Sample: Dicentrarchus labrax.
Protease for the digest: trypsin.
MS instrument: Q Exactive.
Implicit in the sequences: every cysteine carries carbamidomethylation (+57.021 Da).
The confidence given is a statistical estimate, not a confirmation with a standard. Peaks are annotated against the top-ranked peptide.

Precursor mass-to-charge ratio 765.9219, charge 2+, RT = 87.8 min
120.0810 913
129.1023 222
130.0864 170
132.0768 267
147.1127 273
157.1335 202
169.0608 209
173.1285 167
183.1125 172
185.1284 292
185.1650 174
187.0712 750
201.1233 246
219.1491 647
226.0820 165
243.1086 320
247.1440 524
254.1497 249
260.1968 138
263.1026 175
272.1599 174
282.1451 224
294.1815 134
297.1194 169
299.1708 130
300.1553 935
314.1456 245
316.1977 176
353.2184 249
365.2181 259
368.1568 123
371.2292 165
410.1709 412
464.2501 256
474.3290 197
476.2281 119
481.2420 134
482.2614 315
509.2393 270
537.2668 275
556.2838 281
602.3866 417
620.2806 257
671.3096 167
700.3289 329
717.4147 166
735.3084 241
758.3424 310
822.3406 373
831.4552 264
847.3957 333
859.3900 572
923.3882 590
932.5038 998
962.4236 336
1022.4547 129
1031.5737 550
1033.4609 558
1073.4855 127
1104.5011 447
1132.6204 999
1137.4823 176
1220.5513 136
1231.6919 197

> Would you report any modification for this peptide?
Nope.

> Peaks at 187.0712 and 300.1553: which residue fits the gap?
The residue matching the gap of 113.0841 is leucine or isoleucine (L/I), residue mass 113.0841.

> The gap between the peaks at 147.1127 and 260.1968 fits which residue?
The spacing of 113.0841 matches leucine or isoleucine (L/I), whose residue mass is 113.0841.

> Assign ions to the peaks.
- y1, 147.11
- y2, 260.20
- y4, 474.33
- y6, 602.39
- y7, 717.41
- y8, 831.46
- y9, 932.50
- y10, 1031.57
- y11, 1132.62
- y12, 1231.69
- b2, 187.07
- b3, 300.16
- y1-H2O, 129.10
- y1-NH3, 130.09
- b2-H2O, 169.06
- b3-H2O, 282.15
- b5-H2O, 482.26
- a3, 272.16
- GLVT internal, 371.23

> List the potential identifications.
EGLVTVTNDGATILK
Estimated probability: 99%

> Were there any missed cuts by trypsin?
Zero missed sites.